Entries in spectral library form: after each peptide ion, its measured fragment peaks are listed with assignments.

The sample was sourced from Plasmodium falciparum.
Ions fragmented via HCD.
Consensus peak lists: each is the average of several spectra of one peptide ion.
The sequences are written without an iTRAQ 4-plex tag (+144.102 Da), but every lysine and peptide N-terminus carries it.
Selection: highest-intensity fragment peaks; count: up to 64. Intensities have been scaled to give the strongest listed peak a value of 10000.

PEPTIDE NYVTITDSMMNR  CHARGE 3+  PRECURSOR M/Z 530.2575
[
110.072 [2998]
136.076 [1990] Y immonium
143.082 [691]
145.109 [1550] whole tag
158.093 [739] y1-17
169.134 [425]
171.077 [1064]
175.072 [418] int DS-28
175.109 [444]
175.120 [3257] y1
187.145 [1510] int TI-28
189.088 [934] int TD-28
191.086 [660] int SM-28
197.129 [636] int TI-18
201.124 [377] int VT
203.067 [477] int DS
215.140 [849] int TI
217.083 [1799] int TD
219.081 [592] int SM
228.183 [310]
231.158 [328] a1
246.092 [444] int MN
247.150 [734]
255.110 [663]
259.154 [3584] b1
272.137 [2040] y2-17
286.105 [774] int TDS-18
289.163 [1575] y2
291.216 [3257]
298.178 [316]
301.201 [478]
302.666 [1008]
304.116 [750] int TDS
311.180 [333]
311.671 [1089]
316.098 [468] int DSM-18
334.108 [315] int DSM
341.147 [340]
345.210 [391]
386.151 [625]
394.224 [1088] a2
403.178 [1153] y3-17
404.301 [499]
418.738 [499]
420.205 [5464] y3
422.218 [6499] b2
493.293 [1464] a3
521.287 [5757] b3
551.246 [2729] y4
578.307 [1495]
602.322 [607]
604.325 [10000] b4-18
620.271 [325] y5-18
621.251 [349] y5-17
622.335 [3870] b4
638.278 [7002] y5
717.409 [1022] b5-18
735.297 [603] y6-18
735.420 [510] b5
736.289 [348] y6-18 13C
753.306 [4265] y6
836.344 [770] y7-18
854.354 [3706] y7
967.439 [300] y8
]
How sure: 99%

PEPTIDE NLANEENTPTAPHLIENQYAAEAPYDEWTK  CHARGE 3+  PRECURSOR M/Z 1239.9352
[
110.071 [2039] H immonium
129.102 [777]
136.076 [1665] Y immonium
145.109 [3159] whole tag
175.119 [696]
181.097 [789]
207.125 [3220] int PH-28
216.098 [734] int NT
228.135 [578]
231.157 [711] a1
235.120 [5962] int PH
244.093 [721] int NE
252.135 [659]
259.152 [4902] b1
291.215 [8091] y1
344.242 [1094] a2
348.204 [1627] int PHL
372.237 [4014] b2
376.151 [1377] int PYD
392.263 [6587] y2
404.300 [1017]
415.279 [878] a3
443.275 [5317] b3
461.287 [966] int PHLI
504.257 [802] int PTAPH
505.194 [1304] int PYDE
515.750 [1356]
557.318 [3816] b4
558.313 [1368] b4 13C
578.344 [5171] y3
590.330 [750] int PHLIE
617.342 [814] int PTAPHL
658.366 [781] a5
686.360 [4062] b5
689.375 [1459] y4-18
707.386 [5806] y4
753.379 [1059]
753.878 [1093]
758.865 [1078] b13-17^2
767.376 [5278] b13^2
809.920 [1343]
815.405 [4219] b6
822.414 [2219] y5
823.917 [2290] b14^2
832.432 [836]
880.460 [1186] b15^2
929.446 [3801] b7
945.480 [1026]
985.476 [1158] y6
986.483 [1506]
995.476 [697]
1002.002 [1194] b17^2
1012.483 [1904] b8-18
1030.495 [4775] b8
1066.032 [1443] b18^2
1082.529 [10000] y7
1153.567 [4346] y8
1211.582 [805]
1228.595 [1050] b10
1264.603 [959] y9-18
1283.614 [1688]
1299.632 [2079] b11
1353.644 [1940] y10
1424.684 [1810] y11
]
How sure: 99%

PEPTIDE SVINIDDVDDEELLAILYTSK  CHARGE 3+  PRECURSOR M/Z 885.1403
[
110.071 [1192]
127.086 [988]
129.102 [1649]
130.050 [604]
136.076 [4033] Y immonium
145.108 [2150] whole tag
157.097 [1760]
159.091 [487]
169.097 [560]
175.118 [676]
183.113 [499]
183.149 [797]
185.055 [1174]
185.128 [629] int LA
197.128 [781]
199.071 [505]
199.180 [742] int LL-28
201.123 [825] int ID-28
211.143 [755]
213.086 [516]
215.138 [722]
217.081 [656] int DE-28
226.118 [497]
227.175 [793] int LL
228.134 [835] int IN
228.181 [680]
229.118 [673] int ID
231.061 [1012] int DD
232.141 [709] b1
241.082 [1102] int EE-18
244.092 [540]
245.077 [1206] int DE
247.107 [481]
259.092 [1184] int EE
270.180 [934]
291.214 [9336] y1
298.139 [706]
330.129 [522] int DDV
331.209 [1954] b2
360.103 [778] int DDE
360.235 [498] y2-18
378.246 [6870] y2
388.267 [1085]
392.263 [576]
402.247 [651]
404.298 [1597]
416.298 [915] a3
420.256 [529]
438.283 [553]
444.293 [2600] b3
479.294 [6836] y3
558.336 [5610] b4
624.346 [1526] y4-18
642.357 [10000] y4
671.420 [5029] b5
737.429 [635] y5-18
755.441 [4524] y5
786.449 [1968] b6
868.525 [2505] y6
901.473 [4724] b7
939.563 [2264] y7
1000.541 [2710] b8
1115.567 [1079] b9
1488.677 [971] b12
]
How sure: 99%

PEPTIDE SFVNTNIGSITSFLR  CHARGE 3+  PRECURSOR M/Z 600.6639
[
110.071 [954]
136.076 [1082]
145.108 [649] whole tag
158.092 [332] y1-17
173.129 [814] int SI-28
175.108 [957]
175.119 [2201] y1
184.074 [304]
187.145 [324] int IT-28
198.088 [767] int NT-18
200.140 [455] int NI-28
201.124 [423] int SI
215.139 [593] int IT
216.098 [885] int NT
228.135 [329] int NI
232.141 [461] b1
233.165 [350]
235.108 [319] int SF
240.134 [444] int IGS-18
243.134 [361]
258.145 [319] int IGS
271.177 [773] y2-17
284.161 [475]
288.206 [305] y2
291.216 [2161]
315.673 [485]
318.145 [323]
324.186 [446]
338.184 [973]
347.188 [313]
372.694 [634]
379.211 [2053] b2
390.284 [1040]
395.205 [954]
418.246 [367] y3-17
429.236 [584]
429.732 [488]
435.272 [878] y3
438.243 [375]
450.284 [1002] a3
460.753 [698]
478.279 [4050] b3
510.269 [367]
522.304 [2477] y4
564.327 [338] a4
578.330 [363]
579.329 [638]
590.319 [366]
592.322 [4255] b4
623.352 [6553] y5
649.340 [489]
675.359 [2079] b5-18
693.370 [1749] b5
736.437 [1934] y6
763.387 [475]
779.417 [595] a6
789.401 [957] b6-18
807.413 [4595] b6
823.469 [2461] y7
862.480 [1266] y8-18
880.490 [10000] y8
920.497 [444] b7
993.575 [1016] y9
1046.542 [483] b9-18
]
How sure: 99%